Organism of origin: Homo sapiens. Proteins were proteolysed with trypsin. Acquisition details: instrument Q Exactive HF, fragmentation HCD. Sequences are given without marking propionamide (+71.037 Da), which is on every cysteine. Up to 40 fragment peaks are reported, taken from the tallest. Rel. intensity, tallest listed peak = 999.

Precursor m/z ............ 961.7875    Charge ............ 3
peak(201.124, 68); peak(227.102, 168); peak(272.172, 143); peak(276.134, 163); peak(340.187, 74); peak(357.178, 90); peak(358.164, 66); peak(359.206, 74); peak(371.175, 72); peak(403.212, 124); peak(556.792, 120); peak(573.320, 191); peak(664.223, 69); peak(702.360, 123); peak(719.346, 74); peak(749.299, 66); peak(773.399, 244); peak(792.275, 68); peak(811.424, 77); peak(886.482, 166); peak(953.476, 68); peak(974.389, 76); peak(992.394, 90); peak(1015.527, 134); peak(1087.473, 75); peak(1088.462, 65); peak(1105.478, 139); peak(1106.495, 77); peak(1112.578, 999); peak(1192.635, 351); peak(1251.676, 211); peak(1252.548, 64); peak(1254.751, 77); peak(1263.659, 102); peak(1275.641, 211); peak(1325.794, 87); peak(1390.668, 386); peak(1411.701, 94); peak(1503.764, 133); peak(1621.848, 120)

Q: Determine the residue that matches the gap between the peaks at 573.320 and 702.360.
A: gap=129.040; residue=glutamate (E); residue mass=129.043

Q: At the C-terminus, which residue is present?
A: It is arginine (R).

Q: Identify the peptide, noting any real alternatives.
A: DSEM(+15.99)GQQSLLFQIDYPEIAEGIMPR
Certainty: confident

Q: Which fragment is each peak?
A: y2 at 272.172 | y3 at 403.212 | y5 at 573.320 | y6 at 702.360 | y7 at 773.399 | y8 at 886.482 | y9 at 1015.527 | y10 at 1112.578 | y10²⁺ at 556.792 | y11 at 1275.641 | y12 at 1390.668 | y13 at 1503.764 | b6 at 664.223 | b7 at 792.275 | b9 at 992.394 | b10 at 1105.478 | b11 at 1252.548 | b9-H2O at 974.389 | b10-H2O at 1087.473 | b10-NH3 at 1088.462 | internal-SL at 201.124 | internal-PE at 227.102 | internal-FQ at 276.134 | internal-PEI at 340.187 | internal-QID at 357.178

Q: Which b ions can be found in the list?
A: b6, b7, b9, b10 and b11.

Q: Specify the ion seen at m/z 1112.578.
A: At m/z 1112.578: y10, corresponding to the last 10 residues (PEIAEGIMPR), charge 1+.

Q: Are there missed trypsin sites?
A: Missed sites: 0.

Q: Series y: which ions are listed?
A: y2, y3, y5, y6, y7, y8, y9, y10, y11, y12 and y13.